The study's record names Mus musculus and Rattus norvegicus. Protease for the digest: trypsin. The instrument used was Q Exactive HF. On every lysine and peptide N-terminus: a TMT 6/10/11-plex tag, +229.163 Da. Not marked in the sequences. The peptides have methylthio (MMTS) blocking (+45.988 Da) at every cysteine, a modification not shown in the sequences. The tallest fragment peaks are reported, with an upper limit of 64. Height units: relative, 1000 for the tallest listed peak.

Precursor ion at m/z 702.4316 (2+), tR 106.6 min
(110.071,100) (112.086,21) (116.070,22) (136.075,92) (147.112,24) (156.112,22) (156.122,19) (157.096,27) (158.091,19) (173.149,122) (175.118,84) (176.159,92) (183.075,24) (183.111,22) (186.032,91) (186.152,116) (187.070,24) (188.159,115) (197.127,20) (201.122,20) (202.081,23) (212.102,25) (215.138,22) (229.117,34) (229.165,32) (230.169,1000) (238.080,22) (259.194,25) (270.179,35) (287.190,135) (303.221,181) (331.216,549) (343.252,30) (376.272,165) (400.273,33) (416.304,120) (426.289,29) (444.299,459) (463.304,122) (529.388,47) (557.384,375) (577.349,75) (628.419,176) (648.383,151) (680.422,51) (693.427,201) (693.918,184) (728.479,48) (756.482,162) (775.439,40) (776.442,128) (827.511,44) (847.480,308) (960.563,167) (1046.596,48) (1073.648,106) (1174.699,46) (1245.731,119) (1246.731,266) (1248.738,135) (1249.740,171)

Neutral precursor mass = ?
Applying (m/z − 1.00728) × 2 yields 1402.849 Da.

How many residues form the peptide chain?
9 residues long.

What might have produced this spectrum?
TLLAQANSK
Estimated confidence: 99%

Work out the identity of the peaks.
376.272 = y(1) | 463.304 = y(2) | 577.349 = y(3) | 648.383 = y(4) | 776.442 = y(5) | 847.480 = y(6) | 960.563 = y(7) | 1073.648 = y(8) | 331.216 = b(1) | 444.299 = b(2) | 557.384 = b(3) | 628.419 = b(4) | 756.482 = b(5) | 827.511 = b(6) | 426.289 = b(2)-18 | 303.221 = a(1) | 416.304 = a(2) | 529.388 = a(3) | 728.479 = a(5) | 693.427 = p-18^2+ | 693.918 = p-17^2+ | 202.081 = int NS | 230.169 = whole tag

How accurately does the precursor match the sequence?
The theoretical value, m/z 702.4348, yields a relative error of -4.5 ppm.

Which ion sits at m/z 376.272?
Ion: y(1). m/z: 376.272. Corresponds to the last residue (K), charge 1+.

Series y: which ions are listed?
y1, y2, y3, y4, y5, y6, y7 and y8.